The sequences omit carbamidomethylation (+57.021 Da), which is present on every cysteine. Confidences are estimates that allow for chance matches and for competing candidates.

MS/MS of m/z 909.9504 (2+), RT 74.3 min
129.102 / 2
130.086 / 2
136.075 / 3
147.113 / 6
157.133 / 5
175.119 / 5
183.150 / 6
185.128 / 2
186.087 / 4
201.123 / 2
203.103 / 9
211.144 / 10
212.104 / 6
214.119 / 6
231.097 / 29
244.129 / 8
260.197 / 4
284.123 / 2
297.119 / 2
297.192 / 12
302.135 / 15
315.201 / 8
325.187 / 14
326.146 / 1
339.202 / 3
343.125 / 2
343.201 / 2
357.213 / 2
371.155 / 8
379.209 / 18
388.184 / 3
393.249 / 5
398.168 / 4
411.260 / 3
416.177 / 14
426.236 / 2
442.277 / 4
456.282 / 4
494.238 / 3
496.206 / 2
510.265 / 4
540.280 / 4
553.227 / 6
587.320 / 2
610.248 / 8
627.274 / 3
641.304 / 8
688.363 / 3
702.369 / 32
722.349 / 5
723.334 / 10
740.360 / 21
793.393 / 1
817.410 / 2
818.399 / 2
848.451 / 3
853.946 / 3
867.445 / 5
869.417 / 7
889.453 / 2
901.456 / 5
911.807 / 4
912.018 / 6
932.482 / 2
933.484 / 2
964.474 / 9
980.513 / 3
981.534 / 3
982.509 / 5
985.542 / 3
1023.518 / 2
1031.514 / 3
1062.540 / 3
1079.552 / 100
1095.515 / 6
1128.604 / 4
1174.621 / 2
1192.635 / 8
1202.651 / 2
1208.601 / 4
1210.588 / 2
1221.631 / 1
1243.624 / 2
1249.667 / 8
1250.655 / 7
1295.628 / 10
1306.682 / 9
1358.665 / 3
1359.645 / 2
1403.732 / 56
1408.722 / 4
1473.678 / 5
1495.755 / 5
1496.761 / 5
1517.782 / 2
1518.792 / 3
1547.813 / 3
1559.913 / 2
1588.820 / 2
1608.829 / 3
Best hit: TEANPGGLPIEVFDGFR (confident, 99%)
Error: -4.7 ppm; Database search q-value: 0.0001; Species: Synechocystis sp.; Neutral mass: 1817.886 Da; Order not fixed by the main ion series: T1-E2, E11-V12, G15-F16
Identified fragments:
y13 1403.73
y13++ 702.37
b2 231.10
b8 740.36
y3 379.21
b3 302.14
int PGGL 325.19
b4 416.18
b8-NH3 723.33
a2 203.10
y12 1306.68
b7-NH3 610.25
y11 1249.67
y10 1192.64
y5 641.30
y7 869.42
b6-NH3 553.23
int NP 212.10
y1 175.12
b8-H2O 722.35
y8 982.51
y9++ 540.28
int AN 186.09
b4-H2O 398.17
a4 388.18
b7 627.27
y4 494.24
y14 iso1 1518.79
b3-H2O 284.12
y10-H2O 1174.62
y14 1517.78
b5-NH3 496.21
y15 1588.82
b10-H2O iso1 933.48
b10-H2O 932.48
int NPGG 326.15
Probably mixed in: LPISLSLMFETGSQPAK (2+, m/z 909.99): y1 147.11, b2 211.14, y3 315.20, b4 411.26, y7 688.36, y8 817.41, y9 964.47, y10 1095.52, y11 1208.60, y12 1295.63, y13 1408.72, y14 1495.76, y15 1608.83

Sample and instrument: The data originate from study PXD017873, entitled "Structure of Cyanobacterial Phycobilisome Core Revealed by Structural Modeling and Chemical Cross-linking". The analysed material came from Synechocystis sp. PCC 6803 substr. GT-S. Experimental condition: treatment: BS3 chemical cross-linking. Proteins were cut into peptides with trypsin. Tandem mass spectra were obtained on Q Exactive HF.